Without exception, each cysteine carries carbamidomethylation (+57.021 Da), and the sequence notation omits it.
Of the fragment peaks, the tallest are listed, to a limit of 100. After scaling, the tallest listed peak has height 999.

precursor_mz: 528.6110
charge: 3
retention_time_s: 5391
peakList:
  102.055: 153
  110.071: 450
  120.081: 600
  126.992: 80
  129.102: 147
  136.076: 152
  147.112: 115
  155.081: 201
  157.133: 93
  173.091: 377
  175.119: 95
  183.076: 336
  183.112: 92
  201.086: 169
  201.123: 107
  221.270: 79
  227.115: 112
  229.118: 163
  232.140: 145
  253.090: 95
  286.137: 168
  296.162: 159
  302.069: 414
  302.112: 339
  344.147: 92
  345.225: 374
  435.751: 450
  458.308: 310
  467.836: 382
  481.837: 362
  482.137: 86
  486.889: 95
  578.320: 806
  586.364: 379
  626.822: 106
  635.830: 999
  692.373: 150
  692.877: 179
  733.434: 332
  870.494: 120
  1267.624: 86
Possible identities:
1. EALDGLDHFQILGR	firm
Modified residues: none
Cleavages seen: 10 of 13
Measured neutral mass: 1582.811 Da
Assigned peaks: 175.119 -> y1+, 232.140 -> y2+, 345.225 -> y3+, 458.308 -> y4+, 586.364 -> y5+, 733.434 -> y6+, 870.494 -> y7+, 435.751 -> y7++, 578.320 -> y10++, 635.830 -> y11++, 692.373 -> y12++, 201.086 -> b2+, 626.822 -> y11-H2O++, 183.076 -> b2-H2O+, 296.162 -> b3-H2O+, 102.055 -> a1+, 173.091 -> a2+, 201.123 -> LD-CO internal, 229.118 -> LD internal, 110.071 -> immonium H, 120.081 -> immonium F, 692.877 -> y12++ 13C

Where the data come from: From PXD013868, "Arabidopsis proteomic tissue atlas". The biological material was derived from Arabidopsis thaliana. Sample conditions: strain: Columbia-0; genotype: wild type. Protease for the digest: trypsin. Instrument: Q Exactive HF; fragmentation: HCD.